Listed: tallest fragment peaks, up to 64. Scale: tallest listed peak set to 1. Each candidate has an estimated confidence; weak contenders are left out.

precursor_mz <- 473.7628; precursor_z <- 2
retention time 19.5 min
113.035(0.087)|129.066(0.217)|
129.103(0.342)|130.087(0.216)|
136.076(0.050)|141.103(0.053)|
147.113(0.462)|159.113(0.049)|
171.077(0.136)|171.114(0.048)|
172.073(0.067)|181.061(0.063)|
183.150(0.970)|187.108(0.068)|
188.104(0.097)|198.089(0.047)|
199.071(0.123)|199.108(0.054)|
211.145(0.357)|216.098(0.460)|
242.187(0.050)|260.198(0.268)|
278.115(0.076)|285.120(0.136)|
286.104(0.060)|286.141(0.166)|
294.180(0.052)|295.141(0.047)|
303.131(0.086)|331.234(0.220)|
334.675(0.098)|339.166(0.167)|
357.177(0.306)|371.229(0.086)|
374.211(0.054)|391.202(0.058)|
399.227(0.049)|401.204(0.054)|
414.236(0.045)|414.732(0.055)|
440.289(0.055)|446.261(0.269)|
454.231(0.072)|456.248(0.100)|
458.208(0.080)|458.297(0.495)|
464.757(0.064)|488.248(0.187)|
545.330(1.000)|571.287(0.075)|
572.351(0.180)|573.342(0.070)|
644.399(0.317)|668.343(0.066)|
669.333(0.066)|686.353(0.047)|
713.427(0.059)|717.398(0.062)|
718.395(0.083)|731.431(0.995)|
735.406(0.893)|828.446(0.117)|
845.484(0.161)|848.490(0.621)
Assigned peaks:
y(5)	545.330
y(7)	731.431
y(1)	147.113
b(2)	216.098
y(1)-H2O	129.103
y(6)	644.399
y(4)	446.261
y(2)	260.198
y(3)	331.234
y(1)-NH3	130.087
internal-VDA	286.141
b(3)-H2O	285.120
b(2)-NH3	199.071
y(8)-NH3	828.446
a(2)	188.104
b(3)	303.131
internal-SV	187.108
prec-H2O²⁺	464.757
b(3)-NH3	286.104
y(7)-H2O	713.427
internal-SVVD	401.204
y(2)-H2O	242.187
internal-VDAL	399.227
internal-SV-CO	159.113
b(2)-H2O	198.089
y(8)-H2O²⁺	414.236
Best match: TNSVVDALK, 0.90
PTMs: none
Calculated mass: 945.5131 Da
Matched intensity: 48%
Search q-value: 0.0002
Protein match: 3-hydroxy-3-methylglutaryl coenzyme A reductase (hmgA, Q6M131)
Location: 140-148
Protein's organism: Methanococcus maripaludis
Neutral mass: 945.511 Da
Order taken from the database: T1-N2

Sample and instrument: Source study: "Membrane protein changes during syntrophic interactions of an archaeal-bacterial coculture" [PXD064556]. Species listed for the study: Nitratidesulfovibrio vulgaris str. Hildenborough and Methanococcus maripaludis S2. Sample details: treatment: monoculture; material: whole cells; medium: CCMA medium, anaerobic, 37 °C; time: stationary phase. The digesting enzyme was trypsin. These are HCD spectra acquired on Orbitrap Exploris 480.